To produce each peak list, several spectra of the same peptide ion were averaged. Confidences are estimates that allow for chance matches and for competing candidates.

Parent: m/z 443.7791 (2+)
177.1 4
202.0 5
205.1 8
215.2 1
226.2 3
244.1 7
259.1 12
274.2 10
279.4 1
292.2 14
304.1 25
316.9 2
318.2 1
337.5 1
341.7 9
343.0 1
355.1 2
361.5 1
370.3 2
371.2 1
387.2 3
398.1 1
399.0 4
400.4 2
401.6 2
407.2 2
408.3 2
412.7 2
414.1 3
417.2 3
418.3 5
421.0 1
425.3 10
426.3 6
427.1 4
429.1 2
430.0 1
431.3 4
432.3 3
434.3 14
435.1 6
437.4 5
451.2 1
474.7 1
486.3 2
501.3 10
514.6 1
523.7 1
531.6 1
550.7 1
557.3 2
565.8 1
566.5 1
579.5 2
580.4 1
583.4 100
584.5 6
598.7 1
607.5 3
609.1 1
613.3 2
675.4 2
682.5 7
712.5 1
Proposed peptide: GFVPVLVR - 99%
PTMs: none
Chemical formula: C43H71N11O9
Bonds covered: 4 of 7
Protein match: Glutamate/glycine mitochondrial carrier ymc1 (ymc1, Q10248)
Order taken from the database: G1-F2, P4-V5, V7-R8
Matched peaks: a2 177.1 | b2 205.1 | y2 274.2 | y5(2+) 292.2 | b3 304.1 | y6(2+) 341.7 | y3 387.2 | y5 583.4 | y5+i 584.5 | y6 682.5

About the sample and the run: Sample: Schizosaccharomyces pombe. Fragment ions were generated by CID. Fragments were measured at unit resolution, so match them within 0.5 m/z.